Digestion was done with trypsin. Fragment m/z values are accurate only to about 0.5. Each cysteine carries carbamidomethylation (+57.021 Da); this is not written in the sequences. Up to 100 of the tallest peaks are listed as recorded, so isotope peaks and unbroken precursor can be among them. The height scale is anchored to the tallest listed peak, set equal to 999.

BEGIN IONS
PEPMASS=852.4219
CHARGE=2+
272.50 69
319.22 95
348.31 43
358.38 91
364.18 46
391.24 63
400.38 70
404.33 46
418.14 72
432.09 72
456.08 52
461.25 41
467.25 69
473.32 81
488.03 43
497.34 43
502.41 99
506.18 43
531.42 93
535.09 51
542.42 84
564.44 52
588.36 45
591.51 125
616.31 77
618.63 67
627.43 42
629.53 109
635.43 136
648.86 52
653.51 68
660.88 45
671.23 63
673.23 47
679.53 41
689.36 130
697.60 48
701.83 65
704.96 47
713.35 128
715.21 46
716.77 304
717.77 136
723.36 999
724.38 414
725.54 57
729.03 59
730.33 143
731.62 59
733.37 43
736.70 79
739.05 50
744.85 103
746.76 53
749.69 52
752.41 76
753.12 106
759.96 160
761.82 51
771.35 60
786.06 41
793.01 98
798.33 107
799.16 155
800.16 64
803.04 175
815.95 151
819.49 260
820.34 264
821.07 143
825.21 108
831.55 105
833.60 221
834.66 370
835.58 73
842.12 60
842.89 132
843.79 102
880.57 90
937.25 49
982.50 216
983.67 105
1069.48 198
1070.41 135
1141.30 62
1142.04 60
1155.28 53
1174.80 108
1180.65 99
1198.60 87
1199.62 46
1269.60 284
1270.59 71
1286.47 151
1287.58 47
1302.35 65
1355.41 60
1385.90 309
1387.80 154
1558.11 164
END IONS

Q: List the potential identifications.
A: SIAYAESHDQALVGDK
Assignment confidence: 99%
Close rivals: nothing close

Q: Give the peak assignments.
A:
- 1385.90: b13+
- 716.77: y13++
- 1269.60: y12+
- 982.50: y9+
- 1069.48: y10+
- 1286.47: b12+
- 730.33: y7+
- 635.43: b6+ or y12++
- 1070.41: y10+ 13C
- 983.67: y9+ 13C
- 1180.65: y11-H2O+
- 319.22: y3+
- 531.42: y5+
- 1198.60: y11+
- 752.41: y14++
- 418.14: y4+
- 1270.59: y12+ 13C
- 1287.58: b12+ 13C
- 1199.62: y11+ 13C
- 506.18: b5+

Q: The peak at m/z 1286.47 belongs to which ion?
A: The ion b12+ gives the peak at m/z 1286.47; it corresponds to the first 12 residues (SIAYAESHDQAL), charge 1+.

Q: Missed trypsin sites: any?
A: None were missed.

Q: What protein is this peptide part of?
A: 1,4-alpha-glucan-branching enzyme (M408DRAFT_77107, A0A0C3AGF4), residues 458 to 473.

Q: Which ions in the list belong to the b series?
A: b5, b12 and b13.